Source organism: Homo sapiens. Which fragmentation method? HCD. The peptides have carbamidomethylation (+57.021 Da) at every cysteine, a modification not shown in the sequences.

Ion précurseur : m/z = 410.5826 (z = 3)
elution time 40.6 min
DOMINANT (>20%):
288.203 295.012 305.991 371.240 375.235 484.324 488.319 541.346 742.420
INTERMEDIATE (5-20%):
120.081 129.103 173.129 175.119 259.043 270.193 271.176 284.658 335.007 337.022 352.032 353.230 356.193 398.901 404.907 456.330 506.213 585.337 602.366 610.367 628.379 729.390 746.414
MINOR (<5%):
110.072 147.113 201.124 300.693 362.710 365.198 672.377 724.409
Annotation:
- 175.119: y_1 +R
- 288.203: y_2 +I
- 375.235: y_3 +S
- 488.319: y_4 +L
- 602.366: y_5 +N
- 746.414: y_7 +GS
- 270.193: b_2 +RL
- 371.240: b_3 +T
- 484.324: b_4 +I
- 541.346: b_5 +G
- 271.176: b_5++
- 628.379: b_6 +S
- 742.420: b_7 +N
- 585.337: y_5-NH3
- 729.390: y_7-NH3
- 365.198: y_7-NH3++
- 353.230: b_3-H2O
- 610.367: b_6-H2O
- 724.409: b_7-H2O
- 362.710: b_7-H2O++
- 456.330: a_4
- 404.907: precursor-NH3+++
- 173.129: int(LS-CO)
- 201.124: int(LS)
Best match: RLTIGSNLSIR (confidence 99%)
Precursor error: +0.7 ppm | Matched intensity: 70% | Bonds covered: 9 of 10 | Source protein: X-ray repair cross-complementing protein 5 (XRCC5, P13010) | Protein positions: 250-260 | Protein's organism: Homo sapiens | Precursor neutral mass: 1228.726 Da | Order taken from the database: R1-L2